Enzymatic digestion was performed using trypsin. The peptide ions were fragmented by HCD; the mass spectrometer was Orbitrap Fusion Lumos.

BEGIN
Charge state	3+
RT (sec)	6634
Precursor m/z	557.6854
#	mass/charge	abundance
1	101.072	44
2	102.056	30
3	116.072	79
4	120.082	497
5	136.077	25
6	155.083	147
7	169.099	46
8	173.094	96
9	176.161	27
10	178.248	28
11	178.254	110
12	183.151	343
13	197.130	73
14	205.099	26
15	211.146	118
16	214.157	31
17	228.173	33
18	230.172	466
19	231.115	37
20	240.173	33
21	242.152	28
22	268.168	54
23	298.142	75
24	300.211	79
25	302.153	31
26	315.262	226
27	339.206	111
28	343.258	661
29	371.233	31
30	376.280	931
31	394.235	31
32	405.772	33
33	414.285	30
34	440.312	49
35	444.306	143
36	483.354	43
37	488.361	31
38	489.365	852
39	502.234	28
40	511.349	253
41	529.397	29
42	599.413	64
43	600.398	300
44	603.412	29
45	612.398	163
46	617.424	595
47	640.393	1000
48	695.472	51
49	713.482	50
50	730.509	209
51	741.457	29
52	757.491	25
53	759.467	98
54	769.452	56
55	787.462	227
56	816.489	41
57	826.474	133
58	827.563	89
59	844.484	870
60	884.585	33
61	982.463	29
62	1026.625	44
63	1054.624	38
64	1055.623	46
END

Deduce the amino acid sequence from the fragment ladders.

Precursor m/z = 557.6854, charge = 3+, neutral mass = 1670.034 Da.

Start at 19.018 (water plus a proton) and follow the y series from the C-terminus:
y1 376.280: +357.262 = K(+229.16)
y2 489.365: +113.085 = L/I
y3 617.424: +128.059 = Q
y4 730.509: +113.085 = L/I
y5 827.563: +97.054 = P
y6 884.585: +57.022 = G
Subtracting the last y ion from MH+: 786.46 = an open gap

b ladder as read from the N-terminus, with a proton (1.007) as the base:
b1 343.258: +342.251 = L/I with the terminal +229.16
b2 440.312: +97.054 = P
b3 511.349: +71.037 = A
b4 640.393: +129.044 = E
b5 787.462: +147.069 = F
b6 844.484: +57.022 = G
b8 1054.624: +210.140 = a gap (could be L/I + P, in either order)
(MH+ - H2O) less the final b ion: 598.41 = an open gap

The spectrum matches [TMT6plex]-LPAEFGPLQLK[TMT6plex], whose calculated mass is 1670.017 Da. Note that the steps do not separate L from I.

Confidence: 0.99
Fragment ions:
640.393 → b4
376.280 → y1
844.484 → b6
489.365 → y2
343.258 → b1
617.424 → y3
120.082 → immonium F
230.172 → tag ion
183.151 → internal PL-CO
600.398 → y3-NH3
511.349 → b3
787.462 → b5
315.262 → a1
730.509 → y4
612.398 → a4
155.083 → internal GP
826.474 → b6-H2O
211.146 → internal PL
339.206 → internal PLQ
759.467 → a5
827.563 → y5
298.142 → internal PAE
599.413 → y3-H2O
769.452 → b5-H2O
268.168 → internal GPL
713.482 → y4-NH3
440.312 → b2
169.099 → internal PA
1055.623 → b8 M+1
101.072 → immonium Q
1026.625 → a8
483.354 → a3
816.489 → a6
1054.624 → b8
884.585 → y6
405.772 → y5-NH3 2+
302.153 → internal FGP
214.157 → internal LQ-CO
102.056 → immonium E
414.285 → y5 2+
242.152 → internal LQ
502.234 → internal PAEFG
205.099 → internal FG